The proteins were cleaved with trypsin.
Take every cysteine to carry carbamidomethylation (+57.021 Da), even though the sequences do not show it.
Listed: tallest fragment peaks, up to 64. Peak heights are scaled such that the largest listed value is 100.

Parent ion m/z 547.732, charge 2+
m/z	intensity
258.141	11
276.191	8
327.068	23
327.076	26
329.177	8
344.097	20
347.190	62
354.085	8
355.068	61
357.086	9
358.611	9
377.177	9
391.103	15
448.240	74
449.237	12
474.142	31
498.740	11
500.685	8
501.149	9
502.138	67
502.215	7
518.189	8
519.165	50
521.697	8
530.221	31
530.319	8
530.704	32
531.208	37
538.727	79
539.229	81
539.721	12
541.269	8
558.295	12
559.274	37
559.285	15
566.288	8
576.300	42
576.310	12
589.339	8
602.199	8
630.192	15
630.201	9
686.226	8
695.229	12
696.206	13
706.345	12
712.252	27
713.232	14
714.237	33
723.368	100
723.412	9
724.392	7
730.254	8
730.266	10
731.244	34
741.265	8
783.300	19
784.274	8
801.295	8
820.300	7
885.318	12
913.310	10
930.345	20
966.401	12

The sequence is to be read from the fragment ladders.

Precursor: m/z 547.732; charge: 2+; neutral mass: 1093.449 Da.

y ladder, read from the C-terminal end, beginning with water plus a proton (19.018):
y ion 347.190: +328.172 = a gap that this step does not resolve
y ion 448.240: +101.050 = T
y ion 576.300: +128.060 = Q
y ion 723.368: +147.068 = F
y ion 966.401: +243.033 = Y(+79.97)
Intact peptide (MH+) less the final y ion: 128.06 = Q

Combined: QY[+79.9663]FQT[328.172]. These steps give only the mass of each gap.

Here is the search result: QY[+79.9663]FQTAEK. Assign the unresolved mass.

The gap of 328.172 is AEK, calculated 328.175.
Whole peptide: calculated 1093.448 Da, measured 1093.449.

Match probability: 0.99
Matched peaks:
| m/z | ion |
|---|---|
| 344.097 | a2 |
| 347.190 | y3 |
| 354.085 | b2-H2O |
| 355.068 | b2-NH3 |
| 391.103 | Y[+79.9663]F internal |
| 448.240 | y4 |
| 498.740 | parent-H3PO4^2 |
| 501.149 | b3-H2O |
| 502.138 | b3-NH3 |
| 519.165 | b3 |
| 538.727 | parent-H2O^2 |
| 539.229 | parent-H2O^2+i |
| 559.274 | y5-NH3 |
| 576.300 | y5 |
| 630.192 | b4-NH3 |
| 706.345 | y6-NH3 |
| 723.368 | y6 |
| 730.254 | b5-H2O |
| 731.244 | b5-NH3 |
| 801.295 | b6-H2O |
| 930.345 | b7-H2O |
| 966.401 | y7 |